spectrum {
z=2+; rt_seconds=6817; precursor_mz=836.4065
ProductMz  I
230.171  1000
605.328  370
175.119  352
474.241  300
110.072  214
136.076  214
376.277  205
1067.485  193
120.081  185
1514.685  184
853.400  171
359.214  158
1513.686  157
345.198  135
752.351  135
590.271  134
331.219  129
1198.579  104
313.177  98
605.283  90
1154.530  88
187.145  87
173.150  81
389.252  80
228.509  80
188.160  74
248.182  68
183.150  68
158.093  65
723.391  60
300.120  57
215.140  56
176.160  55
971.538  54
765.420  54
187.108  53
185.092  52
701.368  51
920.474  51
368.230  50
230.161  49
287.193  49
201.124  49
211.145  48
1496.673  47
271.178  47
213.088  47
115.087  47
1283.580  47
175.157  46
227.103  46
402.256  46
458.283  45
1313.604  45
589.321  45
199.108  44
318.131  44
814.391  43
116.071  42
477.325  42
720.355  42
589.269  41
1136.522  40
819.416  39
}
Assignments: 175.12: y1, 389.25: y3, 605.33: y5, 720.36: y6, 819.42: y7, 920.47: y8, 1198.58: y10, 1313.60: y11, 359.21: b1, 474.24: b2, 605.28: b3, 752.35: b4, 853.40: b5, 1154.53: b8, 1283.58: b9, 158.09: y1-NH3, 271.18: y2-NH3, 1136.52: b8-H2O, 331.22: a1, 300.12: int SET-H2O, 318.13: int SET, 120.08: imm. F, 230.17: cleaved tag
Peptide call: [TMT6plex]-EDMFTVDSETLR
How sure: secure, 99%
Modified residues: a TMT 6/10/11-plex tag on the N-terminus
Formula: C68[13C]4H115N16[15N]O26S
Theoretical neutral mass: 1670.8024 Da
Explained intensity: 53%
Bonds covered: 10 of 11
Protein match: Hexokinase-1 (HXK1, P04806)
Position in protein: 31-42
Taxon: Saccharomyces cerevisiae
Measured neutral mass: 1670.798 Da
Cleavage: one end was not made by the enzyme
Order taken from the database: T10-L11

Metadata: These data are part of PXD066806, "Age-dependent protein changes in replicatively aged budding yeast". The sample was sourced from Saccharomyces cerevisiae. Sample details: strain: BY4743 (diploid); material: isolated nuclei. Protease for the digest: trypsin. Instrument: Q Exactive.